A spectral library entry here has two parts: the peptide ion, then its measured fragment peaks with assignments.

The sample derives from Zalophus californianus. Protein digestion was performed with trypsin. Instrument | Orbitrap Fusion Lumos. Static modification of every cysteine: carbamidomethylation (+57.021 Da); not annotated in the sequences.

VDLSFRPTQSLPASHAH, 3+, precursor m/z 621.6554
[110.072, 382] imm H
[156.078, 466] y1+
[169.098, 225] int PA
[187.109, 302] a2+
[201.125, 110] int LS
[209.105, 164] y2-H2O+
[215.104, 412] b2+
[223.109, 156]
[227.115, 332] y2+
[296.138, 123] int ASH
[310.153, 275] y6++
[364.176, 141] y3+
[365.194, 102]
[393.191, 136] int PASH
[395.171, 90]
[436.233, 126]
[451.208, 194] y4+
[464.228, 398] int PASHA
[482.239, 86]
[522.246, 144] y5+
[586.334, 95]
[601.289, 102] y6-H2O+
[619.300, 999] y6+
[717.368, 93]
[718.382, 106]
[768.392, 219] y14++
[786.396, 130]
[804.407, 85]
[824.934, 232] y15++
[882.451, 164] y16++
[889.495, 96]
[899.479, 148]
[917.490, 230]
[1002.575, 86]
[1030.572, 114]
[1103.590, 122] a10+
[1113.575, 217] b10-H2O+
[1131.585, 271] b10+
[1145.594, 136]
[1216.673, 147]
Posterior probability: 99%